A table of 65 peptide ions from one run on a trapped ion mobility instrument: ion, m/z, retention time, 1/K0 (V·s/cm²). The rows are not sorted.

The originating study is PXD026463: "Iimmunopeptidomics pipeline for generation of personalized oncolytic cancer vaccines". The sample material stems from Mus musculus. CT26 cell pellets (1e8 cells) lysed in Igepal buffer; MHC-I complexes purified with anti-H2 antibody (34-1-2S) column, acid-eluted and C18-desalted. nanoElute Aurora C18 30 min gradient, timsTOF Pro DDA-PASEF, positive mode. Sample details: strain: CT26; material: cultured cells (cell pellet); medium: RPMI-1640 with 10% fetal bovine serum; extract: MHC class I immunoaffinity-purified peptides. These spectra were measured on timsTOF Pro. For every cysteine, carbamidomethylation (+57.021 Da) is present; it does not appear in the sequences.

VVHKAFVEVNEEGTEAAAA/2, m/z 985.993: 14.9 min, 1/K0 1.189
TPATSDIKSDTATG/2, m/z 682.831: 11.3 min, 1/K0 1.009
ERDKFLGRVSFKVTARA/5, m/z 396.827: 16.0 min, 1/K0 0.783
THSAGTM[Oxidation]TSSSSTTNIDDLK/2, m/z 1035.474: 11.7 min, 1/K0 1.229
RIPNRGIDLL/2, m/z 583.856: 19.6 min, 1/K0 0.930
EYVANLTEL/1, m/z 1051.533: 24.6 min, 1/K0 0.932
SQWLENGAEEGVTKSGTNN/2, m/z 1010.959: 16.3 min, 1/K0 1.175
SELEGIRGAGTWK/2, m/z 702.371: 15.1 min, 1/K0 1.047
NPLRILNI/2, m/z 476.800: 23.6 min, 1/K0 0.840
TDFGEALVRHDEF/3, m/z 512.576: 20.5 min, 1/K0 0.831
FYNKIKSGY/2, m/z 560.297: 11.2 min, 1/K0 0.930
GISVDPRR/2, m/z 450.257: 14.1 min, 1/K0 0.818
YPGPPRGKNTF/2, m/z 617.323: 11.6 min, 1/K0 0.938
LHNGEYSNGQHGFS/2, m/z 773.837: 10.0 min, 1/K0 1.045
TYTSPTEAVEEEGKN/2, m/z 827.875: 14.4 min, 1/K0 1.070
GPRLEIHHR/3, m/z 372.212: 10.4 min, 1/K0 0.730
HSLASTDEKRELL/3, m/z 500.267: 12.3 min, 1/K0 0.859
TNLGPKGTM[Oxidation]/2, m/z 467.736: 8.3 min, 1/K0 0.809
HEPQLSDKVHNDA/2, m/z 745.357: 9.5 min, 1/K0 1.015
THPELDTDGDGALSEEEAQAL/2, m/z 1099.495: 21.1 min, 1/K0 1.237
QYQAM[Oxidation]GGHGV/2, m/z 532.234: 4.6 min, 1/K0 0.848
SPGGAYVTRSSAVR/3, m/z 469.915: 10.3 min, 1/K0 0.816
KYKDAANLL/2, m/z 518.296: 12.9 min, 1/K0 0.896
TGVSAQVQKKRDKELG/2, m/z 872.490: 3.6 min, 1/K0 1.165
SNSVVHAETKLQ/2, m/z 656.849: 10.6 min, 1/K0 0.977
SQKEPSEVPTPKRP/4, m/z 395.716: 10.0 min, 1/K0 0.781
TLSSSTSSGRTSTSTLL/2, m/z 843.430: 15.7 min, 1/K0 1.109
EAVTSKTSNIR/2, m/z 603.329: 15.8 min, 1/K0 0.958
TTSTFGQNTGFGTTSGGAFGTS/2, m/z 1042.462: 22.4 min, 1/K0 1.199
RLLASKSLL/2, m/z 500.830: 16.2 min, 1/K0 0.891
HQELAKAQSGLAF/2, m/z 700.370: 15.6 min, 1/K0 1.010
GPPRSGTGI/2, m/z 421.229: 8.6 min, 1/K0 0.813
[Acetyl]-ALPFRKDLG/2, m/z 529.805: 20.7 min, 1/K0 0.905
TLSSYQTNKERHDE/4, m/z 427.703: 3.4 min, 1/K0 0.770
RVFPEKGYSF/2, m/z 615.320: 16.1 min, 1/K0 0.946
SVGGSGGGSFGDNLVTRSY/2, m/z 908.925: 19.5 min, 1/K0 1.113
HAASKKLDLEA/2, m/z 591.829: 8.8 min, 1/K0 0.957
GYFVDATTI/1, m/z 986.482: 24.6 min, 1/K0 0.924
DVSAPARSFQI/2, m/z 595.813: 20.3 min, 1/K0 0.926
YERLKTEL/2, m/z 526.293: 15.3 min, 1/K0 0.911
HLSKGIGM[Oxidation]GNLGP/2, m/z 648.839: 12.4 min, 1/K0 0.987
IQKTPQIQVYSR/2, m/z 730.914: 13.2 min, 1/K0 1.041
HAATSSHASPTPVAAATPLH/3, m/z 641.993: 11.9 min, 1/K0 0.902
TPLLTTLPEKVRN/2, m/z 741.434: 17.6 min, 1/K0 1.081
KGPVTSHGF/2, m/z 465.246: 8.7 min, 1/K0 0.846
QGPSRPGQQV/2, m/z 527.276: 3.9 min, 1/K0 0.843
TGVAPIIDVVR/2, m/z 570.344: 22.1 min, 1/K0 0.913
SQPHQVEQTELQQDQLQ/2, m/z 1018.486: 14.8 min, 1/K0 1.188
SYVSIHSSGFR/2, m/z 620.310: 13.3 min, 1/K0 0.956
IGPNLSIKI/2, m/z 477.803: 22.4 min, 1/K0 0.831
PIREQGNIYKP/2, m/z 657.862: 13.7 min, 1/K0 0.988
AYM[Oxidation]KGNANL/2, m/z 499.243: 8.6 min, 1/K0 0.853
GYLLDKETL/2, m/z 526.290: 19.8 min, 1/K0 0.893
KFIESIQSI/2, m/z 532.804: 20.2 min, 1/K0 0.879
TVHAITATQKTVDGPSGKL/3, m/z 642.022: 12.8 min, 1/K0 0.934
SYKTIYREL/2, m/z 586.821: 14.2 min, 1/K0 0.944
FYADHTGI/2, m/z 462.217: 23.8 min, 1/K0 0.827
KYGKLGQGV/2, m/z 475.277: 8.9 min, 1/K0 0.860
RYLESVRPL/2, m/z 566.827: 14.8 min, 1/K0 0.926
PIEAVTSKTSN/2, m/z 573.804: 15.3 min, 1/K0 0.915
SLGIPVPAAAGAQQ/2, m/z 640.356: 23.2 min, 1/K0 0.925
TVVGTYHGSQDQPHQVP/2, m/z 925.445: 12.4 min, 1/K0 1.178
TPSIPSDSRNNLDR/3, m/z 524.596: 12.2 min, 1/K0 0.817
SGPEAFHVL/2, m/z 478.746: 19.7 min, 1/K0 0.820
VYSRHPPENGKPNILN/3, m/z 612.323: 11.1 min, 1/K0 0.957